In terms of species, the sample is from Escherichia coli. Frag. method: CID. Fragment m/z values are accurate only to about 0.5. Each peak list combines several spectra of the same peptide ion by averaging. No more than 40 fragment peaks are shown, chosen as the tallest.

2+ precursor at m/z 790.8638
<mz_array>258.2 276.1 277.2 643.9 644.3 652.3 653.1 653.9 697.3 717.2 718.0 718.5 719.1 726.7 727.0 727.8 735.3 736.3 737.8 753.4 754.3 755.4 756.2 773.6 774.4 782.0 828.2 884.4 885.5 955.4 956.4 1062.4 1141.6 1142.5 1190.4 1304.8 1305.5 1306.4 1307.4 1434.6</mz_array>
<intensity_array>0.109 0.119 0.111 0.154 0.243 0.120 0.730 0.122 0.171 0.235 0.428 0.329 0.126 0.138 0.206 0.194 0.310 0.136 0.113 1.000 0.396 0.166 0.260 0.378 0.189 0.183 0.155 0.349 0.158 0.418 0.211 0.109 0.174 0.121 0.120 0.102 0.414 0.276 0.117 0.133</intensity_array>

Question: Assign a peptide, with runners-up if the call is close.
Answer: FEYWAMPHKDEK
Reliability: 0.99
Lower-ranked matches: none in contention

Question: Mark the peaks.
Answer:
y2-H2O: 258.2
y2: 276.1
y10-H2O++: 643.9
y10++ or b10++: 653.1
b5: 697.3
y6: 753.4
y6 isotope: 754.3
precursor-H2O++: 782.0
b6: 828.2
y7: 884.4
y7 isotope: 885.5
y8: 955.4
y8 isotope: 956.4
b8: 1062.4
y9: 1141.6
y9 isotope: 1142.5
b9: 1190.4
b10: 1305.5
b10 isotope: 1306.4
b11: 1434.6

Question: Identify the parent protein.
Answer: Protein/nucleic acid deglycase 1 (hchA, P31658), residues 104 to 115.

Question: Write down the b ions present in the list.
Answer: b5, b6, b8, b9, b10 and b11.